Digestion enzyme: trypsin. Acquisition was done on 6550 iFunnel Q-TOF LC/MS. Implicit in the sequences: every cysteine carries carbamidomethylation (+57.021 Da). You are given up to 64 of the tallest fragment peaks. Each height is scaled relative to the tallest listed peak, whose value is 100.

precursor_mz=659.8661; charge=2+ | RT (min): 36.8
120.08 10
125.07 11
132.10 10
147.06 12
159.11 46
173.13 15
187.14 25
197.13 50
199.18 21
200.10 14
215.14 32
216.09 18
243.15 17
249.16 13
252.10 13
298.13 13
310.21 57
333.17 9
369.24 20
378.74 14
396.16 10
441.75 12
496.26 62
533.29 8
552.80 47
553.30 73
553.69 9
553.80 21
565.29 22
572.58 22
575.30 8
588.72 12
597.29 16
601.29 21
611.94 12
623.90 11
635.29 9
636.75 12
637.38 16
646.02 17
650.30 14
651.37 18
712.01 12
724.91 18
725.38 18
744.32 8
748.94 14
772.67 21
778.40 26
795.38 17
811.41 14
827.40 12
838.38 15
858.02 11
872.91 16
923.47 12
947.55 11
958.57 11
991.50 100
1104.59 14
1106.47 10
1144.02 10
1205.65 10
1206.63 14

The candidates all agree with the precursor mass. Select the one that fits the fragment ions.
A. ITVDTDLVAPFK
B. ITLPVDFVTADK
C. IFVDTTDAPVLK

Option B, ITLPVDFVTADK. Match counts for b and y ions: 4 for A, 9 for B and 1 for C.

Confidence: 99%
Fragment annotation: y3 = 333.17, y5 = 533.29, y7 = 795.38, y9 = 991.50, y9(2+) = 496.26, y10 = 1104.59, y10(2+) = 552.80, y11 = 1205.65, b2 = 215.14, b2-H2O = 197.13, b3-H2O = 310.21, a2 = 187.14, immonium F = 120.08